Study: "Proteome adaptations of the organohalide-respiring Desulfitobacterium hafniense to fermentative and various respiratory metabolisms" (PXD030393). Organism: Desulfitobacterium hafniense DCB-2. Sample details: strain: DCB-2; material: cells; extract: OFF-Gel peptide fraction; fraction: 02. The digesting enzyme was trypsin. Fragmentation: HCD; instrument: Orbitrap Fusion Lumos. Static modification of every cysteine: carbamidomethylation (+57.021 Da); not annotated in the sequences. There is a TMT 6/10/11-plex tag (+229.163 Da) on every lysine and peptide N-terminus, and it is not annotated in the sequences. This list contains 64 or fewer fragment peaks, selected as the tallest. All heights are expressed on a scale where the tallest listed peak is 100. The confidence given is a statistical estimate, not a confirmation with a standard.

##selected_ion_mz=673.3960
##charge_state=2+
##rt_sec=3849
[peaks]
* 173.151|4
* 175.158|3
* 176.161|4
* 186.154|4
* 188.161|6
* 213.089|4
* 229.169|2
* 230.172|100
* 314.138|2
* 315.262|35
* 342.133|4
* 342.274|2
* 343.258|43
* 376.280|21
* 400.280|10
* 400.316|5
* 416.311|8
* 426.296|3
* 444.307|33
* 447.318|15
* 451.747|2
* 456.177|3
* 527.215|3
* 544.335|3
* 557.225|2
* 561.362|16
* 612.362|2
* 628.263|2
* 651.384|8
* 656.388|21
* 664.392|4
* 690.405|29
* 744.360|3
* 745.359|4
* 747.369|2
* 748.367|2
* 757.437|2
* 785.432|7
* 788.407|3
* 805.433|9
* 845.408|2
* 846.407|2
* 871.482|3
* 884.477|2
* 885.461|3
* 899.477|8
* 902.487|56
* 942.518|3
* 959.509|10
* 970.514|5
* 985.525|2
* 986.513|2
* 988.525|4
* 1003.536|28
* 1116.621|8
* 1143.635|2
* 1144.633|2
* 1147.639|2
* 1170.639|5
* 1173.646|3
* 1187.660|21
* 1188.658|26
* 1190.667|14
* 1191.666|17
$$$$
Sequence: ITPDENAK
Estimated probability: 0.99
Elemental formula: C53[13C]8H102N12[15N]2O19
Monoisotopic mass: 1344.7655 Da
Intensity explained: 73%
Backbone bonds with an ion: 7 of 7
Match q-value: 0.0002
Protein match: Chaperone protein HtpG (htpG, Q24VT7)
Species: Desulfitobacterium hafniense
Measured neutral mass: 1344.777 Da
Labelled peaks:
- tag ion, 230.17
- y6, 902.49
- b1, 343.26
- a1, 315.26
- b2, 444.31
- y4, 690.41
- y7, 1003.54
- y1, 376.28
- b4, 656.39
- y3, 561.36
- y2, 447.32
- y5, 805.43
- b6, 899.48
- a2, 416.31
- b5, 785.43
- b7, 970.51
- precursor-H2O++, 664.39
- int PD, 213.09
- int PDE, 342.13
- int PDEN, 456.18
- b2-H2O, 426.30
- y5-NH3, 788.41
- int PDENA, 527.22
- y6-NH3, 885.46
- a6, 871.48
- y3-NH3, 544.34
- a7, 942.52
- y6++, 451.75
- a5, 757.44
- int TPD, 314.14
- y7-H2O, 985.53
- y7-NH3, 986.51
- y6-H2O, 884.48